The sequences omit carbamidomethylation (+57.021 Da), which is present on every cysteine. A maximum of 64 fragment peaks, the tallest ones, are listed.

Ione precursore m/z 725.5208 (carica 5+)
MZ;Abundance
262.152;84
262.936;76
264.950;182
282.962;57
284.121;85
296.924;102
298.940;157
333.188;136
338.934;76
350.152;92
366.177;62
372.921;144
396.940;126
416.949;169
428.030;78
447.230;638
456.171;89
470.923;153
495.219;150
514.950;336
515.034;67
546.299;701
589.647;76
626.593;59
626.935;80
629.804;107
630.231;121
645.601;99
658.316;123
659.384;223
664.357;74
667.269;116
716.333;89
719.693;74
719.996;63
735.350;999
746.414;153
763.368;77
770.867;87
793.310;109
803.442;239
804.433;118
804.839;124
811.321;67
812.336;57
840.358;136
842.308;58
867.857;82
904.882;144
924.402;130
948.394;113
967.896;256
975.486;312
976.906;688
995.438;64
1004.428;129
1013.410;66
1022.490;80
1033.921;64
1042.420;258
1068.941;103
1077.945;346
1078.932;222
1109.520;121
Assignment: SSSCAHPDHTKEAAEAESGMAPGGPGEGDGSLVNASR
Confidence: very strong, 99%
Modified residues: only the fixed ones
Calculated monoisotopic mass: 3622.5649 Da
Share of listed intensity explained: 62%
Protein: Isoform 2 of ATP-dependent RNA helicase DHX30 (DHX30, Q7L2E3-2)
Location: 36-72
Observed mass: 3622.568 Da
Order not fixed by the main ion series: S1-H6, P7-D8, H9-E15, P22-G23, P25-E27, G28-D29, S36-R37
Explained peaks:
ion	m/z
y2	262.15
y3	333.19
y4	447.23
y5	546.30
y6	659.38
y7	746.41
y8	803.44
y10	975.49
y13^2+	629.80
y14^2+	658.32
y16^2+	735.35
y17^2+	770.87
b6	630.23
b8	842.31
b15^2+	804.84
b16^2+	840.36
b17^2+	904.88
b18^2+	948.39
b19^2+	976.91
b20^2+	1042.42
b21^2+	1077.95
b19-H2O^2+	967.90
b20-NH3^2+	1033.92
b21-H2O^2+	1068.94
int PGGPG	366.18
int PGEGD	456.17
int PGGPGE	495.22

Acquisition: The study covers Homo sapiens and Mus musculus. Peptides were generated by digestion with trypsin. Instrument: Q Exactive.